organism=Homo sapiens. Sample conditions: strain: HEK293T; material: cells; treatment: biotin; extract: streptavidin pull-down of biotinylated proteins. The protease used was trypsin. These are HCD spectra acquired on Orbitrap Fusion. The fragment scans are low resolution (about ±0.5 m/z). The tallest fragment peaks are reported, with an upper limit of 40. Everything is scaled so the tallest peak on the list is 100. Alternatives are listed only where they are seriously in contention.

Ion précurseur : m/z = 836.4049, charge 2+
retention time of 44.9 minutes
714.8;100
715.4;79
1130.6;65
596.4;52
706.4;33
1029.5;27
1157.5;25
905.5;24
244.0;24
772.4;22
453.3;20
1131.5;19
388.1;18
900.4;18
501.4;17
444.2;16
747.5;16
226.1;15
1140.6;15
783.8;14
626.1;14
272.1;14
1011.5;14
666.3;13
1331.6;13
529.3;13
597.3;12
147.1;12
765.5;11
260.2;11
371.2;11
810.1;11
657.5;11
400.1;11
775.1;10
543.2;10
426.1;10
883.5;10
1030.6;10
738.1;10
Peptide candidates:
1. ENPC[+71.0371]QEQGDVIQIK: 75%
Peak identities: y1 = 147.1; b2-H2O = 226.1; b2 = 244.0; y2 = 260.2; y3-NH3 = 371.2; y3 = 388.1; y4 = 501.4; b5-NH3 = 626.1; y11-H2O++ = 657.5; y11++ = 666.3; y12++ = 714.8; y6 = 715.4; y7 = 772.4; y8-NH3 or b7-NH3 = 883.5; y8 or b7 = 900.4; y9-H2O = 1011.5; y9 = 1029.5; y9 isotope = 1030.6; y10-NH3 = 1140.6; y10 = 1157.5; y11 = 1331.6